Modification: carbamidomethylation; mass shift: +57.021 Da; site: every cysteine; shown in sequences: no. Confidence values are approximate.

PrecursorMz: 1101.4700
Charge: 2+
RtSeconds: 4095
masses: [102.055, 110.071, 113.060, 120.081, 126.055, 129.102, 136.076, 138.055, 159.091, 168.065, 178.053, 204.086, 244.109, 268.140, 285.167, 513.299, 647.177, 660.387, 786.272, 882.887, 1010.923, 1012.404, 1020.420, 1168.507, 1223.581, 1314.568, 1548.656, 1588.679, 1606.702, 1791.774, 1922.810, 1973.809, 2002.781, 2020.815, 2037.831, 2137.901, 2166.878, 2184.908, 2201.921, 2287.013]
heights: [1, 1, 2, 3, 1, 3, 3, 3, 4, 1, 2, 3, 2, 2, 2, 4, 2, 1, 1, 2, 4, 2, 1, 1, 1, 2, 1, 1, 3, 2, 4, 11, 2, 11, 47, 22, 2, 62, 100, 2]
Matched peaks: 285.167 is b2 +QR; 1314.568 is b10; 1548.656 is b12 +AY; 1791.774 is b14 +GW; 1922.810 is b15 +M; 2037.831 is b16 +D; 268.140 is b2-NH3; 1168.507 is b9-NH3; 1588.679 is b13-NH3; 2020.815 is b16-NH3; 1010.923 is b16-NH3²⁺; 2201.921 is parent; 102.055 is imm E; 120.081 is imm F; 136.076 is imm Y; 159.091 is imm W
Sequences that fit: {"QRPRMEEEEEAYGWMDF-[-0.9840]": "fairly confident"}
Error: -2.3 ppm | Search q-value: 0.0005 | Organism: Mus musculus | Observed mass: 2200.925 Da

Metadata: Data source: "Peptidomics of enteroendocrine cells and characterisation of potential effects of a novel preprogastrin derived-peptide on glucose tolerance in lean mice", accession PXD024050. Source species: Mus musculus. The workflow contained no protease digestion step. Measured on Q Exactive.